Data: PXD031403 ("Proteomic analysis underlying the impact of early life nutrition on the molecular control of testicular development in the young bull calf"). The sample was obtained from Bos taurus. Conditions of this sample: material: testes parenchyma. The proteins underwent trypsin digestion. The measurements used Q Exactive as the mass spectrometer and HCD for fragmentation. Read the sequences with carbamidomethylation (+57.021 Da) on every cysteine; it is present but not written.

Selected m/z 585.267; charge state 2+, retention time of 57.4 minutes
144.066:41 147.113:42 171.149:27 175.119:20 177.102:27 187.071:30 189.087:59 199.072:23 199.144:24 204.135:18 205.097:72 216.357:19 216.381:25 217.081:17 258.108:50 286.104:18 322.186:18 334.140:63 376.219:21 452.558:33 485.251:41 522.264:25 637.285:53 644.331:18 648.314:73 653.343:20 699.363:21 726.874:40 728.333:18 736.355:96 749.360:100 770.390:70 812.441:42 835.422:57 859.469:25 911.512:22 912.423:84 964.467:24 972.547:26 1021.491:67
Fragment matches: 749.360 y5; 912.423 y6; 648.314 y4; 258.108 b3; 485.251 y3; 175.119 y1; 322.186 y2
Peptide call: AGEYTYYFR
Probability correct: 99%
PTMs: none | Formula: C56H72N12O16 | Explained intensity: 25% | Cleavages seen: 6 of 8 | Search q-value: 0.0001 | Protein's organism: Bos taurus | Observed mass: 1168.519 Da